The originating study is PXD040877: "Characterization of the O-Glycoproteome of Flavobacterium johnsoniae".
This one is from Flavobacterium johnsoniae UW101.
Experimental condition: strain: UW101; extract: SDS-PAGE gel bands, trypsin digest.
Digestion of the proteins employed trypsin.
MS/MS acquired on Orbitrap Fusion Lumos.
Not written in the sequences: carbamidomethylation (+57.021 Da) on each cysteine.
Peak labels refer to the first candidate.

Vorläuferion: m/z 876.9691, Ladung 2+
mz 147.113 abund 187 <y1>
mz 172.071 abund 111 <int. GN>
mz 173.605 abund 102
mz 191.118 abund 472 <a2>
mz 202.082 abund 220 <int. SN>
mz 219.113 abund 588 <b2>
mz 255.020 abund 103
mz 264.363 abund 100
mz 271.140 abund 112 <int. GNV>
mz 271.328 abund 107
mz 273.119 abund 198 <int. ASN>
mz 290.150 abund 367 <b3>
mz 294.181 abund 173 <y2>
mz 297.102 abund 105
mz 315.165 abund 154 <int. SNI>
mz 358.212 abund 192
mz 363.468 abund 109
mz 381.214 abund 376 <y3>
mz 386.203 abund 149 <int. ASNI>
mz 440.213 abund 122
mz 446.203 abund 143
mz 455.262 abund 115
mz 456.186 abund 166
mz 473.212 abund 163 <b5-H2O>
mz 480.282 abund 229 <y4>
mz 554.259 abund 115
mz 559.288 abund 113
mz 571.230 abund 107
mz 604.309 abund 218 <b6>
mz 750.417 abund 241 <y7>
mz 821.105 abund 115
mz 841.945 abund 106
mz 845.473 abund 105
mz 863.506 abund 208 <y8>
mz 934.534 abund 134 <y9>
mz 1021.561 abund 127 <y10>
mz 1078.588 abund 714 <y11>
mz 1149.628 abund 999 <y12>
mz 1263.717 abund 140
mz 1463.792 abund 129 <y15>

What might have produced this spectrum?
AFASNIAGSALGNVVSFK
How sure: 99%
Could also be: none